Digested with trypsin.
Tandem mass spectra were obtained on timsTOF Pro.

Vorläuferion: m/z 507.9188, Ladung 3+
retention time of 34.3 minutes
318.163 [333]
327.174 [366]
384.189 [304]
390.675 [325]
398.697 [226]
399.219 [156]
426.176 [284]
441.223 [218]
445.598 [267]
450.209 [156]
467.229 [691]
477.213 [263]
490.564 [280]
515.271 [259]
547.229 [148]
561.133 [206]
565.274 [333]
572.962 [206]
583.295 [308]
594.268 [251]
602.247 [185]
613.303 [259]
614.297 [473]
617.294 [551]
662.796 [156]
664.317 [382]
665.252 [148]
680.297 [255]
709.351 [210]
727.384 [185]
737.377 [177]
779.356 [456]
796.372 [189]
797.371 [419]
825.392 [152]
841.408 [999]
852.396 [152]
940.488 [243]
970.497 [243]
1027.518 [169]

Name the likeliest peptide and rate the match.
KDNHSVNLFYER (0.99)

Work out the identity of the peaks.
467.229 y3+; 614.297 y4+; 727.384 y5+; 841.408 y6+; 940.488 y7+; 1027.518 y8+; 477.213 b4-H2O+; 664.317 b6-NH3+

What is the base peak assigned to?
For m/z 841.408, the assignment is y6+: the last 6 residues (NLFYER), charge 1+.